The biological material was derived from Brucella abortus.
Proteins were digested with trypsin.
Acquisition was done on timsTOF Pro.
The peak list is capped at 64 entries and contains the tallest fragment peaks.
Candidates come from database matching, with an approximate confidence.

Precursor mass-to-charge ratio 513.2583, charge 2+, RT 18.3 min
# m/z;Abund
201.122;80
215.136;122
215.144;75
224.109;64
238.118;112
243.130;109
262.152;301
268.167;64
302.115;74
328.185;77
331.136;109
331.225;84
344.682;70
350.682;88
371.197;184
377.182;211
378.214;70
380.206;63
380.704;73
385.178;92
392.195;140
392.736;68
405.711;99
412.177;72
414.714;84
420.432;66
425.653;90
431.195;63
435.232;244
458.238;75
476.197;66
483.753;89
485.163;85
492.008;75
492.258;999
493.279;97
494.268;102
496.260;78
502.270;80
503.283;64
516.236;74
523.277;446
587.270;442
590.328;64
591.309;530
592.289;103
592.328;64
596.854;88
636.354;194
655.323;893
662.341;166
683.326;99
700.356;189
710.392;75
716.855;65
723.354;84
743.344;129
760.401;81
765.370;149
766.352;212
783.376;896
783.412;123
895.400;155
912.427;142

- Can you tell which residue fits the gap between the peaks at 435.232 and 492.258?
  Spacing 57.026 -> glycine (G), residue mass 57.021.

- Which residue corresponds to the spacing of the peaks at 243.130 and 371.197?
  Peak-to-peak difference 128.067; matches glutamine (Q), residue mass 128.059.

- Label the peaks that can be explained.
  {"215.136": "a2", "238.118": "y4-NH3²⁺", "243.130": "b2", "371.197": "b3", "392.195": "y6²⁺", "435.232": "y3", "492.258": "y4", "516.236": "b4-H2O", "655.323": "y5", "766.352": "y6-NH3", "783.376": "y6", "895.400": "y7-NH3", "912.427": "y7"}

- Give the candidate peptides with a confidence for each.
  LEQYGPYR
Reliability: 0.99

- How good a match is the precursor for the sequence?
  +4.1 ppm, based on a calculated m/z of 513.2562.

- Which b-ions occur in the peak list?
  b2 and b3.

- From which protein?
  SAM dependent methyltransferase, hypothetical (BruAb1_0147, Q57FM5), residues 105 to 112.